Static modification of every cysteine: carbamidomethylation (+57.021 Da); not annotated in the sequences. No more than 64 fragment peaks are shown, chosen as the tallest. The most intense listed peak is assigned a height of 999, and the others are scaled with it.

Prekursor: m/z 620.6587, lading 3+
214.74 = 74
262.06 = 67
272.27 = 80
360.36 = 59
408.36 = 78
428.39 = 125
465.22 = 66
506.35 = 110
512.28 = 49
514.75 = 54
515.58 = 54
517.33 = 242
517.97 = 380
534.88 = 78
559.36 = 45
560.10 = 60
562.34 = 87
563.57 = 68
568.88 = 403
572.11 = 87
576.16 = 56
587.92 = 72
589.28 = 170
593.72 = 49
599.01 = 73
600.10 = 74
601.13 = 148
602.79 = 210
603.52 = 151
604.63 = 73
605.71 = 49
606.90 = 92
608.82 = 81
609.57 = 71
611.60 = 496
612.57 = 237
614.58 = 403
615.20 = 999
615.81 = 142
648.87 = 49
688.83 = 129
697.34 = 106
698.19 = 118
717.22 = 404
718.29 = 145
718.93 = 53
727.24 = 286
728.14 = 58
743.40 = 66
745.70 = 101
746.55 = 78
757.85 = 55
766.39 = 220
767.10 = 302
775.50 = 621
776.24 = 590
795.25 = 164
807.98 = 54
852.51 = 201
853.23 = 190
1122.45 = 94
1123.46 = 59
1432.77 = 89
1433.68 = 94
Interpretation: (pyro)-QAKPPGRPFGGPSGDRPR
Probability: 0.90
Theoretical neutral mass: 1858.9551 Da
Precursor mass error: -0.4 ppm
Intensity explained: 29%
Backbone bonds with an ion: 7 of 17
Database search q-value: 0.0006
Ion assignments:
214.74 = 74 <y3++>
262.06 = 67 <n/a>
272.27 = 80 <n/a>
360.36 = 59 <n/a>
408.36 = 78 <n/a>
428.39 = 125 <y3>
465.22 = 66 <n/a>
506.35 = 110 <n/a>
512.28 = 49 <n/a>
514.75 = 54 <n/a>
515.58 = 54 <n/a>
517.33 = 242 <y15+++>
517.97 = 380 <n/a>
534.88 = 78 <n/a>
559.36 = 45 <n/a>
560.10 = 60 <y16+++>
562.34 = 87 <b6>
563.57 = 68 <n/a>
568.88 = 403 <n/a>
572.11 = 87 <y11++>
576.16 = 56 <n/a>
587.92 = 72 <n/a>
589.28 = 170 <n/a>
593.72 = 49 <n/a>
599.01 = 73 <n/a>
600.10 = 74 <n/a>
601.13 = 148 <n/a>
602.79 = 210 <n/a>
603.52 = 151 <n/a>
604.63 = 73 <n/a>
605.71 = 49 <n/a>
606.90 = 92 <n/a>
608.82 = 81 <n/a>
609.57 = 71 <n/a>
611.60 = 496 <n/a>
612.57 = 237 <n/a>
614.58 = 403 <precursor-H2O+++>
615.20 = 999 <n/a>
615.81 = 142 <n/a>
648.87 = 49 <n/a>
688.83 = 129 <n/a>
697.34 = 106 <n/a>
698.19 = 118 <n/a>
717.22 = 404 <b15++>
718.29 = 145 <n/a>
718.93 = 53 <n/a>
727.24 = 286 <y14++>
728.14 = 58 <n/a>
743.40 = 66 <n/a>
745.70 = 101 <n/a>
746.55 = 78 <n/a>
757.85 = 55 <n/a>
766.39 = 220 <y7-H2O or y15-H2O++>
767.10 = 302 <n/a>
775.50 = 621 <y15++>
776.24 = 590 <n/a>
795.25 = 164 <b16++>
807.98 = 54 <n/a>
852.51 = 201 <n/a>
853.23 = 190 <n/a>
1122.45 = 94 <n/a>
1123.46 = 59 <n/a>
1432.77 = 89 <b15>
1433.68 = 94 <b15 isotope>

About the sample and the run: Digested with trypsin. Acquisition instrument: LTQ Orbitrap. MS2 resolution: low (0.5 m/z tolerance).